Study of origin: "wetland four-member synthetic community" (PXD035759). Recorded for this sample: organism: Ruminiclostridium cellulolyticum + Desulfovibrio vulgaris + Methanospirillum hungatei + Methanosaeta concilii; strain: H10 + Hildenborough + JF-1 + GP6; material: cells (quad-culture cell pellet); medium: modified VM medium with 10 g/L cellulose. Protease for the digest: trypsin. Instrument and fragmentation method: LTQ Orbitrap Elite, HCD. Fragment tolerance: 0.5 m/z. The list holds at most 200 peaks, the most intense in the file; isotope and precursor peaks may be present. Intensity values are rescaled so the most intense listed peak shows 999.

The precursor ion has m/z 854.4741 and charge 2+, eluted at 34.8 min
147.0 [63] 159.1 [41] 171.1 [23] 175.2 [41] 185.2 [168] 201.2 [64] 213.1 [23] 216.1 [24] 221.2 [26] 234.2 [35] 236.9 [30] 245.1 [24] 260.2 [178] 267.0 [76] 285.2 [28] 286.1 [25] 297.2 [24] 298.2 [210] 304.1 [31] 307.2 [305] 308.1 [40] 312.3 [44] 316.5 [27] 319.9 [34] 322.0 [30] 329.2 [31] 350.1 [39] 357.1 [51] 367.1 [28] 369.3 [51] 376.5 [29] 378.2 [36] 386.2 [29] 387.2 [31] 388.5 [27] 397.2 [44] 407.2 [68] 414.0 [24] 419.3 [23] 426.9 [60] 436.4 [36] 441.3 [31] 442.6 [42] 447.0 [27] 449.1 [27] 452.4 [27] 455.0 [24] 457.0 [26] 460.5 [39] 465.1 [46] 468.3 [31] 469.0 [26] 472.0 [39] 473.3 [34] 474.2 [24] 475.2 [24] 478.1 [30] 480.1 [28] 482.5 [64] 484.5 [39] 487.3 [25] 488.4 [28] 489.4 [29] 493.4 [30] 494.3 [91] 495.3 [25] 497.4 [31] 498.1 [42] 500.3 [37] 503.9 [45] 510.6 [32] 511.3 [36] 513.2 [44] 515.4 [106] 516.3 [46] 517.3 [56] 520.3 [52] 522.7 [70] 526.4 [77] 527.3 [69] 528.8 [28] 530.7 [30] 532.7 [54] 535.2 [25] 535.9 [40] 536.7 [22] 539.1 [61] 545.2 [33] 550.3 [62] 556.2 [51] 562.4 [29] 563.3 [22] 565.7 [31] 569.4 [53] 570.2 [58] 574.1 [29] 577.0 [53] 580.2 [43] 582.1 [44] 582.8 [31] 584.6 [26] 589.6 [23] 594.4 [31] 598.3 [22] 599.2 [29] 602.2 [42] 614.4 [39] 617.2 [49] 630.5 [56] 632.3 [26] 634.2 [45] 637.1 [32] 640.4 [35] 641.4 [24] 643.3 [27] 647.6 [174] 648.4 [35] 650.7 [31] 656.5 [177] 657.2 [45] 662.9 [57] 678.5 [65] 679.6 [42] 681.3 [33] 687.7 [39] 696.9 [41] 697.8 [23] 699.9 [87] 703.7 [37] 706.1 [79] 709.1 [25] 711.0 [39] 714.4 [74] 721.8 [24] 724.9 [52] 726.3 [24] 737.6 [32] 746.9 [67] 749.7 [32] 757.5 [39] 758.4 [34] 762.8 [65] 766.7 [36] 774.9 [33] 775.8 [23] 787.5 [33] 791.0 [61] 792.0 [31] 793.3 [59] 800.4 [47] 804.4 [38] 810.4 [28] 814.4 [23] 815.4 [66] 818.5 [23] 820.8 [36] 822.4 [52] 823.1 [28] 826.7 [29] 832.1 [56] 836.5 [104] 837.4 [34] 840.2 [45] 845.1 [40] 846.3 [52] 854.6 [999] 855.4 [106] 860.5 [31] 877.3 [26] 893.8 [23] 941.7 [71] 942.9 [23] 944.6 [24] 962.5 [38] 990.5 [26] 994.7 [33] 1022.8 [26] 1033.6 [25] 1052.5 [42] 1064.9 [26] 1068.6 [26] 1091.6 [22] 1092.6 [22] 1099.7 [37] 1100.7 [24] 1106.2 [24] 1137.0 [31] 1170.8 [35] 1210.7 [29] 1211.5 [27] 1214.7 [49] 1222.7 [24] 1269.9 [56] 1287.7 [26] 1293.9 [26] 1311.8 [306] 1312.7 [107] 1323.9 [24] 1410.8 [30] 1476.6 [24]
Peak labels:
147.0  y1
260.2  y2
714.4  y6
815.4  y7
962.5  y8
1214.7  y10
1311.8  y11
656.5  y11 2+
1410.8  y12
185.2  b2
298.2  b3
397.2  b4
494.3  b5
1091.6  b10
944.6  y8-H2O
369.3  a4
495.3  b5 iso1
1312.7  y11 iso1
Peptide matches:
1. IAIVPDHFTPNKDIK, 99%
Modified residues: none | Theoretical neutral mass: 1706.9356 Da | Precursor mass error: -1.1 ppm | Intensity explained: 17% | Bonds covered: 10 of 14 | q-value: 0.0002 | Source protein: 3-isopropylmalate dehydratase large subunit (leuC, B8I4G0) | Position in protein: 60-74 | Species: Ruminiclostridium cellulolyticum